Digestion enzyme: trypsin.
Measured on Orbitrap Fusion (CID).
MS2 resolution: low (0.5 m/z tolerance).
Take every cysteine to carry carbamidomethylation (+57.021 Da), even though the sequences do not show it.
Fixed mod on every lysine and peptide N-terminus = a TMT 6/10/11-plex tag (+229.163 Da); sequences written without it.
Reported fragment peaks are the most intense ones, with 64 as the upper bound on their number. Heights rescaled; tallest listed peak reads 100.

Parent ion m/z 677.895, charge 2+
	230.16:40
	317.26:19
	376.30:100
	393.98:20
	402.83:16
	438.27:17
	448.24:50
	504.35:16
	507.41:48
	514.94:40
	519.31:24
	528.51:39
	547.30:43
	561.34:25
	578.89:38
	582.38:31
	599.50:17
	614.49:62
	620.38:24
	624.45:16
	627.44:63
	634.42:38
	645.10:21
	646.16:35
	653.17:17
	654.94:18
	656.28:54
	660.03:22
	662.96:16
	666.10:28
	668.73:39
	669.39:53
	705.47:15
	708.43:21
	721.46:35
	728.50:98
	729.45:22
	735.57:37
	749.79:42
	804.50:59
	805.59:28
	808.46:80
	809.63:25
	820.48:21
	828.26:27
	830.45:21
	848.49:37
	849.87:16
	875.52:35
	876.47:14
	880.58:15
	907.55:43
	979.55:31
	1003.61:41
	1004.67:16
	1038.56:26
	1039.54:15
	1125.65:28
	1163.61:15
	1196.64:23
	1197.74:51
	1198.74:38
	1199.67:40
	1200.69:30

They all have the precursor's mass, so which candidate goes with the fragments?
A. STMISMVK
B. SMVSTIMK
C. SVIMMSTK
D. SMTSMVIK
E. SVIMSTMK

Answer: B (SMVSTIMK).

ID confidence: confident, 99%
Identified fragments:
m/z 317.26: b1
m/z 376.30: y1
m/z 448.24: b2
m/z 507.41: y2
m/z 519.31: a3
m/z 547.30: b3
m/z 620.38: y3
m/z 634.42: b4
m/z 668.73: parent-H2O++
m/z 721.46: y4
m/z 808.46: y5
m/z 809.63: y5 M+1
m/z 820.48: a6
m/z 830.45: b6-H2O
m/z 848.49: b6
m/z 907.55: y6
m/z 979.55: b7
m/z 1038.56: y7
m/z 1039.54: y7 M+1